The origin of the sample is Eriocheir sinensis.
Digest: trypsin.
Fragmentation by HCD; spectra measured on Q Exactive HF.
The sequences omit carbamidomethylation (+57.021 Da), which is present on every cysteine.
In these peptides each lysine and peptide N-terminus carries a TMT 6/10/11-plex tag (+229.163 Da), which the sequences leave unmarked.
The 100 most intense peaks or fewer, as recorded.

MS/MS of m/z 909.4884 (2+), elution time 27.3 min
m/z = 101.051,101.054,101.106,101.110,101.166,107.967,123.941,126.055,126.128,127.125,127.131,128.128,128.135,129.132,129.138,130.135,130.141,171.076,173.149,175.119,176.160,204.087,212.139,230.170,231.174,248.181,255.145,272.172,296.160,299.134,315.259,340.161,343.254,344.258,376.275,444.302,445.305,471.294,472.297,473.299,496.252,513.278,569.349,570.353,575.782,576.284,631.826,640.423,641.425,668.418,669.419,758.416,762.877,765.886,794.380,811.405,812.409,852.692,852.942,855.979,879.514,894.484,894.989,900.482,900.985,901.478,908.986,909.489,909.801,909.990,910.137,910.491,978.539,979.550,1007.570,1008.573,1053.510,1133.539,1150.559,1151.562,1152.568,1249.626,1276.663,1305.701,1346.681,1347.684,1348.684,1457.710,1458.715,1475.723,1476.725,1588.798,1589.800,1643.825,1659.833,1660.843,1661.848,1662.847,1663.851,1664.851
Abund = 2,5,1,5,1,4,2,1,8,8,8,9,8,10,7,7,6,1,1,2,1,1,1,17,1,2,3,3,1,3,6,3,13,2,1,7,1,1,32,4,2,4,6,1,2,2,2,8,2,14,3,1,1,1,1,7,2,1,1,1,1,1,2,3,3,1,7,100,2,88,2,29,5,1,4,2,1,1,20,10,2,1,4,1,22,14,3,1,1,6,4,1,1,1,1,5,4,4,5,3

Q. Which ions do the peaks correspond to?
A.
  175.12 y1
  272.17 y2
  513.28 y5
  811.41 y9
  1053.51 y12
  1150.56 y13
  575.78 y13(2+)
  1249.63 y14
  1346.68 y15
  1475.72 y16
  343.25 b1
  472.30 b2
  569.35 b3
  668.42 b4
  879.51 b7
  1007.57 b8
  1305.70 b12
  255.15 y2-NH3
  496.25 y5-NH3
  794.38 y9-NH3
  1133.54 y13-NH3
  1457.71 y16-H2O
  315.26 a1
  444.30 a2
  640.42 a4
  900.48 parent-H2O(2+)
  909.49 parent(2+)
  299.13 internal PGGS
  340.16 internal PGGQ
  230.17 whole tag
  126.13 tag reporter
  127.13 tag reporter
  127.13 tag reporter
  128.13 tag reporter
  128.14 tag reporter
  129.13 tag reporter
  129.14 tag reporter
  130.14 tag reporter
  130.14 tag reporter
  231.17 whole tag+i
  344.26 b1+i
  445.31 a2+i
  473.30 b2+i
  570.35 b3+i
  576.28 y13(2+)+i
  641.43 a4+i
  669.42 b4+i
  812.41 y9+i
  900.99 parent-H2O(2+)+i
  909.99 parent(2+)+i
  910.49 parent(2+)+2i
  1008.57 b8+i
  1151.56 y13+i
  1152.57 y13+2i
  1347.68 y15+i
  1348.68 y15+2i
  1458.72 y16-H2O+i
  1476.73 y16+i

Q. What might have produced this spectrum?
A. LEPVPGGQPGGSPGSPR - confident, 99%

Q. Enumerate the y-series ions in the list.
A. y1, y2, y5, y9, y12, y13, y14, y15 and y16.

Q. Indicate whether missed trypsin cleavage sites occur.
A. Count: 0.

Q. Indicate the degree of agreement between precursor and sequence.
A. m/z (calc) = 909.4890; error = -0.7 ppm.